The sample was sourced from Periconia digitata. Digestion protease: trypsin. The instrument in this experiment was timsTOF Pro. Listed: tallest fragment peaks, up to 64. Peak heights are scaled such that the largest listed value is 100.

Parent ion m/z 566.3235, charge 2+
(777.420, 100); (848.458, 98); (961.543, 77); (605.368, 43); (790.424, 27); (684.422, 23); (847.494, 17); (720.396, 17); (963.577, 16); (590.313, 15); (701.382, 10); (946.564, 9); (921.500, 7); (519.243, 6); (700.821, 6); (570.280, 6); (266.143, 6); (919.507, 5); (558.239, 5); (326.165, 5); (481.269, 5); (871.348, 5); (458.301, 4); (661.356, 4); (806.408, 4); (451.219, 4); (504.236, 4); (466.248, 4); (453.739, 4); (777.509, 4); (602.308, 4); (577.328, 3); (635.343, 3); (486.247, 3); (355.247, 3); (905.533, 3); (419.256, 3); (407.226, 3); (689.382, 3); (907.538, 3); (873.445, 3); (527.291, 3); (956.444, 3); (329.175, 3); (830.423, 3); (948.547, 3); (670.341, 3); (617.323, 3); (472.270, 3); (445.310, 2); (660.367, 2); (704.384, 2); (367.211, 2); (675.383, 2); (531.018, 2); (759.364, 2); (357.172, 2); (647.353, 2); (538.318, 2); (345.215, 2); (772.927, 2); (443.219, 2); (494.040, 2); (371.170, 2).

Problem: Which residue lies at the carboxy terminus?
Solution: R, arginine.

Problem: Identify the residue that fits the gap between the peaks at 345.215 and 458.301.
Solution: Delta = 113.086; match: leucine or isoleucine (L/I) (residue mass 113.084).

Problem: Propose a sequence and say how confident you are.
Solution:
  AVLAGDFLLGR: 0.99

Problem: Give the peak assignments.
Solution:
345.215  y3
357.172  int(LAGD)
458.301  y4
472.270  y9-H2O^2
481.269  y9^2
527.291  b6
605.368  y5
720.396  y6
777.420  y7
848.458  y8
961.543  y9

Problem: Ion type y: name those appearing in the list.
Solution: y3, y4, y5, y6, y7, y8 and y9.

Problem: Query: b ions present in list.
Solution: b6.

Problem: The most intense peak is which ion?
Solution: m/z 777.420 = y7; the last 7 residues (GDFLLGR), charge 1+.

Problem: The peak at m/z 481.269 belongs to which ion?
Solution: m/z 481.269 = y9^2; the last 9 residues (LAGDFLLGR), charge 2+.